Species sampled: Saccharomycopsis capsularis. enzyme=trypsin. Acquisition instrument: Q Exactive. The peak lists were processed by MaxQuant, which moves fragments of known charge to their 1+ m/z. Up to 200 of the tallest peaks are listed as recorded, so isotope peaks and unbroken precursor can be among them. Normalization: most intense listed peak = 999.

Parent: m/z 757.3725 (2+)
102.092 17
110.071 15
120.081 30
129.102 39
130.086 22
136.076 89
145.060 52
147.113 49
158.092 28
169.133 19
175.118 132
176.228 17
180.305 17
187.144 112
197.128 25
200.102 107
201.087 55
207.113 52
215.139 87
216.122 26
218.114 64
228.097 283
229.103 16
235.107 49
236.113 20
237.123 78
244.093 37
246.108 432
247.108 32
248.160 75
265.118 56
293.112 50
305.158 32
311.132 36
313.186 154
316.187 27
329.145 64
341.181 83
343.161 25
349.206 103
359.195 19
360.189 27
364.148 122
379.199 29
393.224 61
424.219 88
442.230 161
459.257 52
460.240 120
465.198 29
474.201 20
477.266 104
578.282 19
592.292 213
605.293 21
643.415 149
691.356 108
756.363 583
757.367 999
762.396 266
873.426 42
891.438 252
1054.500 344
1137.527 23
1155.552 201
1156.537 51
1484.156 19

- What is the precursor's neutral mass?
  Using (m/z − 1.00728) × 2, the mass is 1512.730 Da.

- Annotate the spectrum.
  147.113 y1, 248.160 y2, 349.206 y3, 477.266 y4, 592.292 y5, 691.356 y6, 762.396 y7, 891.438 y8, 1054.500 y9, 1155.552 y10, 578.282 y10^2, 145.060 b2, 246.108 b3, 359.195 b4, 460.240 b5, 129.102 y1-H2O, 130.086 y1-NH3, 459.257 y4-H2O, 873.426 y8-H2O, 228.097 b3-H2O, 341.181 b4-H2O, 442.230 b5-H2O, 605.293 b6-H2O, 218.114 a3, 757.367 parent^2, 187.144 internal-TL-CO, 197.128 internal-TL-H2O, 201.087 internal-EA, 215.139 internal-TL, 237.123 internal-TY-CO, 244.093 internal-DQ, 247.108 internal-TY-H2O, 265.118 internal-TY, 293.112 internal-YE, 316.187 internal-TLT, 343.161 internal-VDQ, 364.148 internal-YEA, 465.198 internal-TYEA, 136.076 Imm-Y, 229.103 b3-H2O isotope

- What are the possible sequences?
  {"SGTLTYEAVDQTTK": "confident"}